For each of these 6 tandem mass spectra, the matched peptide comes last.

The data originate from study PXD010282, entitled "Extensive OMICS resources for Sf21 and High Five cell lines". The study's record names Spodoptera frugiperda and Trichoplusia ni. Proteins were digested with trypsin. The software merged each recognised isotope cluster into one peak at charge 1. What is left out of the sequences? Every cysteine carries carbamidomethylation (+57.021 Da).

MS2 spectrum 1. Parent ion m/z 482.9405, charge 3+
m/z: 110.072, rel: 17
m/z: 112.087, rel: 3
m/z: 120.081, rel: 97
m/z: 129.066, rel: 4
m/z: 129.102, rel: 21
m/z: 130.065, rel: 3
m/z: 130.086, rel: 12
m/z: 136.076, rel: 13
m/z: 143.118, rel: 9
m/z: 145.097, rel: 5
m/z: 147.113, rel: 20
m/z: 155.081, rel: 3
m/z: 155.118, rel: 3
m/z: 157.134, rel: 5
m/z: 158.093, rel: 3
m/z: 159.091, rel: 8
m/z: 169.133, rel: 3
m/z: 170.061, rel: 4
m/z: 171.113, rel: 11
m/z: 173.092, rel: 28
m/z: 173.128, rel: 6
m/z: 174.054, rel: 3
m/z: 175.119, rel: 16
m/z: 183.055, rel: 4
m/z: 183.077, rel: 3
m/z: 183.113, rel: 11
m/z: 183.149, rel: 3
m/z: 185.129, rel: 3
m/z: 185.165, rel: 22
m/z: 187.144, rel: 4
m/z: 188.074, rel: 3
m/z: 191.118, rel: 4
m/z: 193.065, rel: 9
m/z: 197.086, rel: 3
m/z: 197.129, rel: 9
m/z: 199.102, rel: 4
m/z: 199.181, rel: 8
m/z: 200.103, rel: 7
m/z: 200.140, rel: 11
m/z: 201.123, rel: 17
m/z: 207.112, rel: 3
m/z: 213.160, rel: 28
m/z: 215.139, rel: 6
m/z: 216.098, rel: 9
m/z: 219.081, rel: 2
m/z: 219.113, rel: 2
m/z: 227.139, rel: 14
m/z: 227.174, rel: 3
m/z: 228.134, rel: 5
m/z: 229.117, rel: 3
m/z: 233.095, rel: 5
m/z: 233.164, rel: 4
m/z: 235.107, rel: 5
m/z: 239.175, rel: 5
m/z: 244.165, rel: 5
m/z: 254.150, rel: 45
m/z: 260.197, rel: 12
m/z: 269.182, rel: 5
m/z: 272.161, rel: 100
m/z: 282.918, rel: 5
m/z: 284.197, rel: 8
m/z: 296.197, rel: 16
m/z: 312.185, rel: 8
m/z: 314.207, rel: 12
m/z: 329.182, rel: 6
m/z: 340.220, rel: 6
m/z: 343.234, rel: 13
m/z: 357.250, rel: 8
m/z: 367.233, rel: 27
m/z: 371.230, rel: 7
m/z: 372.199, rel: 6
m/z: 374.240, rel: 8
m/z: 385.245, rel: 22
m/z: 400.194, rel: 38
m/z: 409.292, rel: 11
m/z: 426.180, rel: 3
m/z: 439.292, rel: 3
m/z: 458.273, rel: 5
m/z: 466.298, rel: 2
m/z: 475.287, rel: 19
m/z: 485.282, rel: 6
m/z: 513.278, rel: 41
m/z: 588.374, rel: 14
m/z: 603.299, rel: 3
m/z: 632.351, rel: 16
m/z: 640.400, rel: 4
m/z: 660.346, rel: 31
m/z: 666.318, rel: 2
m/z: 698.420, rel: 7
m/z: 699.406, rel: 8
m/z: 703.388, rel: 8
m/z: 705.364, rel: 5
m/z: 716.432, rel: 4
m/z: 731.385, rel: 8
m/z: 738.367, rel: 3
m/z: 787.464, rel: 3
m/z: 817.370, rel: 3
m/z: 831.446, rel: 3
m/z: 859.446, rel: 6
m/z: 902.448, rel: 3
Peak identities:
112.087 imm(R-NH3)
120.081 imm(F)
129.102 y1-H2O
130.086 y1-NH3
147.113 y1
260.197 y2
329.182 internal-ITN
372.199 a3
374.240 y3
400.194 b3
475.287 y4
485.282 a4
513.278 b4
588.374 y5
632.351 a5
660.346 b5
698.420 y6-H2O
699.406 y6-NH3
703.388 a6
716.432 y6
731.385 b6
787.464 y7
831.446 a7
859.446 b7
Rank 1: RNELFAQITNLK
Estimated confidence: almost certain
Elemental formula: C64H107N19O19

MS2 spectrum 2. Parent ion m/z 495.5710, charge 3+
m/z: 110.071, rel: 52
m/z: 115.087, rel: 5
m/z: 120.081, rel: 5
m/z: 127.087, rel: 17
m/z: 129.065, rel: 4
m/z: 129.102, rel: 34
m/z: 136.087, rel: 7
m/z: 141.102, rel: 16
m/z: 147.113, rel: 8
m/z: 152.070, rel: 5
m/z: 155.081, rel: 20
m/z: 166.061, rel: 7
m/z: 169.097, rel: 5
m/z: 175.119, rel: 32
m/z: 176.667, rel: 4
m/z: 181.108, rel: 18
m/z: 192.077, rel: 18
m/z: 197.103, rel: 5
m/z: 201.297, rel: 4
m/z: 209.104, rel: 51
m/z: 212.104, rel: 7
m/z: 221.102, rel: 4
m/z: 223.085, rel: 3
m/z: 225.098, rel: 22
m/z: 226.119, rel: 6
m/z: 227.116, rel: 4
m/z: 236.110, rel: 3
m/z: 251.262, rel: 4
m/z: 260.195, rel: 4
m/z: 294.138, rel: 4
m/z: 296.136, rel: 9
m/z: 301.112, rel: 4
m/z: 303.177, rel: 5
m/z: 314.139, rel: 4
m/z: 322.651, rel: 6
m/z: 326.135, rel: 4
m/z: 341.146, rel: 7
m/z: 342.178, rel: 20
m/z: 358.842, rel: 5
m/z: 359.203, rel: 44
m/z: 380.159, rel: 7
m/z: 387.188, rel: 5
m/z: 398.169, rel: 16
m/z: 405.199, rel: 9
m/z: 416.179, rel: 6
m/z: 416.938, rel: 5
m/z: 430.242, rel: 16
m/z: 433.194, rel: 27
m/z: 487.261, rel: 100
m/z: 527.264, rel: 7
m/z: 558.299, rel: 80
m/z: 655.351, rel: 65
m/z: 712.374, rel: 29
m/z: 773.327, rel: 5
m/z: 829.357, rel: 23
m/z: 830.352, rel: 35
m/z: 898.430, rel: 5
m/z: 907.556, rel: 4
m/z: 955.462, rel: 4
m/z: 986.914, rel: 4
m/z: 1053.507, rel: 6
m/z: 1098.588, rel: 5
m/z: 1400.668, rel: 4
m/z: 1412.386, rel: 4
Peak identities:
110.071 imm(H)
127.087 internal-PG-CO
129.065 internal-AG
141.102 internal-PA-CO
155.081 internal-PG
169.097 internal-PA
175.119 y1
181.108 a2
197.103 internal-HS-CO
209.104 b2
212.104 internal-PGG
225.098 internal-HS
226.119 internal-GPA
294.138 b6²⁺
296.136 b3
301.112 internal-GGEG
322.651 b7²⁺
341.146 internal-PGGE
342.178 y3-NH3
359.203 y3
398.169 internal-PGGEG
405.199 a4
430.242 y4
433.194 b4
487.261 y5
558.299 y6
655.351 y7
712.374 y8
773.327 b8
830.352 b9
898.430 y10
955.462 y11
Rank 1: AHSHPGGEGPAGAPSR
Estimated confidence: almost certain
Elemental formula: C61H93N23O21

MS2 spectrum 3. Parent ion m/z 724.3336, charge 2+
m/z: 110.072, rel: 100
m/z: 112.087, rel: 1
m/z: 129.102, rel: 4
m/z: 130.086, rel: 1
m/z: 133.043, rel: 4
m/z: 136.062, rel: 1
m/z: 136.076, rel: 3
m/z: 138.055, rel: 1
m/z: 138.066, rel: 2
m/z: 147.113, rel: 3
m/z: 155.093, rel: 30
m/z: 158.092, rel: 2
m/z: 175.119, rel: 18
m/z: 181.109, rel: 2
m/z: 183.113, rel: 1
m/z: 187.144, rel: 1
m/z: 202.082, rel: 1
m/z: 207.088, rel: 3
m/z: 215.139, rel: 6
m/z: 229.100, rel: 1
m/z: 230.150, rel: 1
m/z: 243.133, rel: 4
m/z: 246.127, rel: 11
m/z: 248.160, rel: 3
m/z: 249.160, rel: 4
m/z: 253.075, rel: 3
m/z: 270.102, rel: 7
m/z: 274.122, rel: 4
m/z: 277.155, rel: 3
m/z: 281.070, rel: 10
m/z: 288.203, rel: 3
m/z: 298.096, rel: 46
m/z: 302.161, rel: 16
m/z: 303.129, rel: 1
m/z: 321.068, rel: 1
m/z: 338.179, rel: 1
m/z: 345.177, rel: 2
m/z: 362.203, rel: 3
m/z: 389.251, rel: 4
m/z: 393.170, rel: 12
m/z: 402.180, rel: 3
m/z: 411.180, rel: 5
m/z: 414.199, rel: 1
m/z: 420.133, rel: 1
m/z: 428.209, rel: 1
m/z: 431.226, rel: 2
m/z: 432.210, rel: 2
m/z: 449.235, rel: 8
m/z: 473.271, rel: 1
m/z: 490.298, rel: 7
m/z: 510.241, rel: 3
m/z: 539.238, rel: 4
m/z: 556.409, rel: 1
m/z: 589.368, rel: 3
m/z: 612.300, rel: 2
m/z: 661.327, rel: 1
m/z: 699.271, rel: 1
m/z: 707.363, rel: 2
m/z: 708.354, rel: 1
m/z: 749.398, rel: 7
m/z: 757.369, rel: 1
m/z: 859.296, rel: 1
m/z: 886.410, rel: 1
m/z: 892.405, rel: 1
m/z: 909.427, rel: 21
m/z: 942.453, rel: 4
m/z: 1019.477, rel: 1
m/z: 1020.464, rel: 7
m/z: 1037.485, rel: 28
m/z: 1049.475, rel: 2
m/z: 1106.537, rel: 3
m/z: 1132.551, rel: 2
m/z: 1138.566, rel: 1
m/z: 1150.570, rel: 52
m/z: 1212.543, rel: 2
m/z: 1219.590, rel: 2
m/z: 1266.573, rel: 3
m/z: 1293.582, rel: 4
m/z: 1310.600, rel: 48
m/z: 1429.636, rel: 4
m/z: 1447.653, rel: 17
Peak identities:
110.072 imm(H)
112.087 imm(R-NH3)
133.043 imm(C(cam))
158.092 y1-NH3
175.119 y1
187.144 internal-TL-CO
215.139 internal-TL
246.127 internal-CL-CO
270.102 a2
274.122 internal-CL
288.203 y2
298.096 b2
321.068 internal-CC
389.251 y3
393.170 b3-H2O
402.180 internal-CLQ
411.180 b3
420.133 internal-CCV
473.271 y4-NH3
490.298 y4
510.241 y8-H2O²⁺
539.238 b4
589.368 y5
699.271 b5
749.398 y6
859.296 b6
892.405 y7-NH3
909.427 y7
1019.477 y8-H2O
1020.464 y8-NH3
1037.485 y8
1132.551 y9-H2O
1150.570 y9
1293.582 y10-NH3
1310.600 y10
1447.653 prec
Rank 1: HCLQCCVTTLR
Estimated confidence: almost certain
Elemental formula: C57H98N20O18S3 | Protein: tRNA (32-2'-O)-methyltransferase regulator THADA (LOC118267903, A0A9R0DP01) | Position in protein: 164-174 | Taxon: Spodoptera frugiperda

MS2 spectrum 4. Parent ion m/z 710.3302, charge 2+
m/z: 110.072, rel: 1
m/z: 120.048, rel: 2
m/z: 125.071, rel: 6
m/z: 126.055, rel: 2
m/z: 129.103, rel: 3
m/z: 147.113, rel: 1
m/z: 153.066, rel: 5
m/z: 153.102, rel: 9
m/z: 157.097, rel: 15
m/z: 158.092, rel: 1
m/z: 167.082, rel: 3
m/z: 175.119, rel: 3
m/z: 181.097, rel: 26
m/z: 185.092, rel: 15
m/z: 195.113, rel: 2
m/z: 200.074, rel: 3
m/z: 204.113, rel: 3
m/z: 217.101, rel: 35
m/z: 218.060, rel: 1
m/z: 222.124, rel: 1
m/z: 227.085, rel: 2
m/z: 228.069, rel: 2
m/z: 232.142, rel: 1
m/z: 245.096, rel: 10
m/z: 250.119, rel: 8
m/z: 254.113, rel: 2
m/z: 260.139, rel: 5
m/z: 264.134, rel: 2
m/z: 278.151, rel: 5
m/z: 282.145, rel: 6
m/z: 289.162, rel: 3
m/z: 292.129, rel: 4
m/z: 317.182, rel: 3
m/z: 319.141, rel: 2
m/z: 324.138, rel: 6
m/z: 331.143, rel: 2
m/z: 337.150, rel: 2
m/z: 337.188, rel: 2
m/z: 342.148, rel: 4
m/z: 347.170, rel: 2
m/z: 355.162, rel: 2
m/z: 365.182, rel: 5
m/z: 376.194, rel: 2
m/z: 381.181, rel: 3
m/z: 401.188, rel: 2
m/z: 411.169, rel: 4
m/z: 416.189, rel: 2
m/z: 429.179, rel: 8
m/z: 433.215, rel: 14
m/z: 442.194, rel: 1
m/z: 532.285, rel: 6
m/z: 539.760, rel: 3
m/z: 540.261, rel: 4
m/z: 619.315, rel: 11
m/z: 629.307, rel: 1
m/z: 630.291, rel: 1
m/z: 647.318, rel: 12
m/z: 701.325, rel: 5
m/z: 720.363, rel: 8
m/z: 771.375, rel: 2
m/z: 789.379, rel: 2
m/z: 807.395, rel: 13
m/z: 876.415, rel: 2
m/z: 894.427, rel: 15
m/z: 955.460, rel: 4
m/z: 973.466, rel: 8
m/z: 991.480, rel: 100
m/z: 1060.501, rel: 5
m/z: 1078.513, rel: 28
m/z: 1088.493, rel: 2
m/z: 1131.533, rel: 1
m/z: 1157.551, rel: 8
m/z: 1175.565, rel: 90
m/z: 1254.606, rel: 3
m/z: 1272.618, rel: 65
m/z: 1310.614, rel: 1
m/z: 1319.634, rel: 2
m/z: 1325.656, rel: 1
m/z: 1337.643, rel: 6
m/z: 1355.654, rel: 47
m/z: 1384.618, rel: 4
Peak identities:
120.048 a1
129.103 internal-VG-CO
157.097 internal-VG
158.092 y1-NH3
167.082 internal-PS-H2O
175.119 y1
181.097 b2-CH4SO
185.092 internal-PS
195.113 internal-PP
217.101 a2
227.085 b2-H2O
232.142 y2
245.096 b2
264.134 internal-PPS-H2O
278.151 b3-CH4SO
282.145 internal-PPS
289.162 y3
324.138 b3-H2O
342.148 b3
365.182 b4-CH4SO
376.194 y4
401.188 a4
411.169 b4-H2O
416.189 y5-NH3
429.179 b4
433.215 y5
532.285 y6
539.760 y12²⁺
540.261 y12²⁺ iso1
619.315 y7
701.325 prec-H2O²⁺
720.363 y8
789.379 y9-H2O
807.395 y9
876.415 y10-H2O
894.427 y10
973.466 y11-H2O
991.480 y11
1060.501 y12-H2O
1078.513 y12
1157.551 y13-H2O
1175.565 y13
1254.606 y14-H2O
1272.618 y14
Rank 1: M(+15.99)PPSPSSTSVGSGGR
Estimated confidence: almost certain
Elemental formula: C56H94N18O23S | Protein: Protein transport protein Sec61 subunit beta (LOC118272987, A0A2H1VHW2) | Position in protein: 1-15 | Taxon: Spodoptera frugiperda

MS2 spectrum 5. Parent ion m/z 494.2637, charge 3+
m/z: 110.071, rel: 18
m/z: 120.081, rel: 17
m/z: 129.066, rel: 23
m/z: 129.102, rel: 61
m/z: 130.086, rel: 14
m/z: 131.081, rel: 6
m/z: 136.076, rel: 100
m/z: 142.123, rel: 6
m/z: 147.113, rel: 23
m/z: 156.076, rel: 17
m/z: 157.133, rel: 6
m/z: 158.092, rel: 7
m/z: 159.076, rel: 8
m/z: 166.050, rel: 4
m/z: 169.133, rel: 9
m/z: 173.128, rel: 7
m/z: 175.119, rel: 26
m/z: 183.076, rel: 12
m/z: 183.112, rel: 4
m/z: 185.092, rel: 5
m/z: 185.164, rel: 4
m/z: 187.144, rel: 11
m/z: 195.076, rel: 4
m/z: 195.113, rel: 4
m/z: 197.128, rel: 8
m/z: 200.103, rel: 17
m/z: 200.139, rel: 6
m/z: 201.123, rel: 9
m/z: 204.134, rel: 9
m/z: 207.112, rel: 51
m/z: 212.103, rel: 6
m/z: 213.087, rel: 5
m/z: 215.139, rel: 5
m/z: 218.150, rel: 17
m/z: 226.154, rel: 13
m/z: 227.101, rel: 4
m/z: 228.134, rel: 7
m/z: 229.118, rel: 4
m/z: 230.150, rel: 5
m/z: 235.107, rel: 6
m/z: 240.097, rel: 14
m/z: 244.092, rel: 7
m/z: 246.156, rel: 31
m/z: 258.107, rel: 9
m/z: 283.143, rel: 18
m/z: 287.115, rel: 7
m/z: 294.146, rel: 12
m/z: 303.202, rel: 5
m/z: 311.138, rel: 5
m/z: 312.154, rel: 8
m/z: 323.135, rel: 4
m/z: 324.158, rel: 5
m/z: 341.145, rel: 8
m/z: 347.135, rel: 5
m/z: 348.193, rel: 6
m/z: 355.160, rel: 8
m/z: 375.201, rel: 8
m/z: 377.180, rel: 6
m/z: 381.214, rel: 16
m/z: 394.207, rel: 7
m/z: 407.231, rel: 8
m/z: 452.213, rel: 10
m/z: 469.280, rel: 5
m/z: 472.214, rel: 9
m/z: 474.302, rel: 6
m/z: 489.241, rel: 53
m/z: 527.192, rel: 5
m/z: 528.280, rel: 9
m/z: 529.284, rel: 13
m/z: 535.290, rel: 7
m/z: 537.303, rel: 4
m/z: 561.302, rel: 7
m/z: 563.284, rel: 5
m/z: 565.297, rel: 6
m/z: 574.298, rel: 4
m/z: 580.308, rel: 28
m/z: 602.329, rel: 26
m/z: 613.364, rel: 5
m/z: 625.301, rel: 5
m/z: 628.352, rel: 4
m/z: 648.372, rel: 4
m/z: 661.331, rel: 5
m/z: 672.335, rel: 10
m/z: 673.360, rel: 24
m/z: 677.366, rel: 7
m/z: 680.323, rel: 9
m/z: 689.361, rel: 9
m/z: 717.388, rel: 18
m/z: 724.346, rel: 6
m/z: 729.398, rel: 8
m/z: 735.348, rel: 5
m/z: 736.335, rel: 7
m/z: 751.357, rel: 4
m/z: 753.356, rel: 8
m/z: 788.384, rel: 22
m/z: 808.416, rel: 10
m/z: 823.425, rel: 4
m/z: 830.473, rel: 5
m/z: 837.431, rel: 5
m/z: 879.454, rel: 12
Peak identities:
158.092 y1-NH3
175.119 y1
226.154 b2
246.156 y2
355.160 internal-PEQ
375.201 y3
452.213 internal-PPEQ
472.214 y4-NH3
489.241 y4
563.284 b5-NH3
565.297 internal-PPEQI
580.308 b5
602.329 y5
673.360 y6
680.323 internal-PPEQID
788.384 y7
808.416 b7
879.454 b8
Rank 1: KPPEQIDALNEAR
Estimated confidence: almost certain
Elemental formula: C63H105N19O22

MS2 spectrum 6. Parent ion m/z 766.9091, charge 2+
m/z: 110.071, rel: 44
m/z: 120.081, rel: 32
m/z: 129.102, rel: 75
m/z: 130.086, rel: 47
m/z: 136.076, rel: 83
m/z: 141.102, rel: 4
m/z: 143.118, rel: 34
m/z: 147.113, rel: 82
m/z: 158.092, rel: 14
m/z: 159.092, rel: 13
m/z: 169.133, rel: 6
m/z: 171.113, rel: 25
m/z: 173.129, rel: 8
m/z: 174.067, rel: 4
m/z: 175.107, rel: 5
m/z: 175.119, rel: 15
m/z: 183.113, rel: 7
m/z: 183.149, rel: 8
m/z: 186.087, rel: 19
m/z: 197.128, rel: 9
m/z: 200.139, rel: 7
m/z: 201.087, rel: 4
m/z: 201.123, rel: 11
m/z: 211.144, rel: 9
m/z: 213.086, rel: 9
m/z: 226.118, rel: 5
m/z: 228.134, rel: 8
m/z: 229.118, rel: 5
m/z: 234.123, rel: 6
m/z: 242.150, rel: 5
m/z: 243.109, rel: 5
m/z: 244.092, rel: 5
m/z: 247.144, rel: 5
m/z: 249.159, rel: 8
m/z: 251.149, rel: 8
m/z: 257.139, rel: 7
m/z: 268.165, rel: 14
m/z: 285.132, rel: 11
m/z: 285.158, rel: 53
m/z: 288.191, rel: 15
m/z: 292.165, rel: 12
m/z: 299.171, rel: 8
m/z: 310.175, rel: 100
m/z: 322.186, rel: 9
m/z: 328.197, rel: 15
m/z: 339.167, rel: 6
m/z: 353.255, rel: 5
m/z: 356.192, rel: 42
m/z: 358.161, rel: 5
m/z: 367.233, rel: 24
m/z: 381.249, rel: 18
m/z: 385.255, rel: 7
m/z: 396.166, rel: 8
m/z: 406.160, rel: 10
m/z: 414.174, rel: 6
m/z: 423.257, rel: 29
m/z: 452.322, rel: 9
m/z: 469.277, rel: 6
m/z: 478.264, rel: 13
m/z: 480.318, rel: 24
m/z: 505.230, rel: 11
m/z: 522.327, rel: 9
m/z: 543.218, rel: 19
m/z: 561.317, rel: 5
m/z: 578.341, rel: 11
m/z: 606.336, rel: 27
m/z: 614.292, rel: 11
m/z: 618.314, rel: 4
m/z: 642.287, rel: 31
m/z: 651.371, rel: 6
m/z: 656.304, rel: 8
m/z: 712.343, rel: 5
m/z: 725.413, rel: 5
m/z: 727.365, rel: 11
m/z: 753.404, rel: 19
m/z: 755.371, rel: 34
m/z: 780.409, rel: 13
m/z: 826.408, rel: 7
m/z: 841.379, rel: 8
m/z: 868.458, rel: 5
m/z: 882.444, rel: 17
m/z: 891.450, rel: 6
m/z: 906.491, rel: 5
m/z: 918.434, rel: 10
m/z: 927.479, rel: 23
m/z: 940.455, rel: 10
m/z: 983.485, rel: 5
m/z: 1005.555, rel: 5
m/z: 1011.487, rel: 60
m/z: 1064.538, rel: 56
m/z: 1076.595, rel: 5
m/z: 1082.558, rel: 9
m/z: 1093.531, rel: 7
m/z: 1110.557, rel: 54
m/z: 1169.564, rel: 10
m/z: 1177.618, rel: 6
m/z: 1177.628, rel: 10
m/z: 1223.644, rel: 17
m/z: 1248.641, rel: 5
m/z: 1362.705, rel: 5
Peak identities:
110.071 imm(H)
120.081 imm(F)
129.102 y1-H2O
130.086 y1-NH3
136.076 imm(Y)
143.118 a2
147.113 y1
158.092 internal-NA-CO
171.113 b2
186.087 internal-NA
200.139 internal-LN-CO
201.123 internal-EV-CO
228.134 internal-LN
229.118 internal-EV
251.149 internal-LH
257.139 internal-HF-CO
285.132 internal-HF
285.158 b3
292.165 y2-H2O
299.171 internal-LNA
310.175 y2
322.186 internal-ALH
328.197 a4
339.167 b4-NH3
356.192 b4
358.161 internal-EEV
396.166 internal-HFE-H2O
406.160 internal-FEE
414.174 internal-HFE
423.257 y3
469.277 b5
505.230 internal-FEEV
522.327 y4
543.218 internal-HFEE
578.341 a6
606.336 b6
651.371 y5
725.413 a7
753.404 b7
780.409 y6
882.444 b8
927.479 y7
1011.487 b9
1064.538 y8
1082.558 a10
1093.531 b10-NH3
1110.557 b10
1177.628 y9
1223.644 b11
1362.705 y11
Rank 1: GLNALHFEEVIYK
Estimated confidence: almost certain
Elemental formula: C72H109N17O20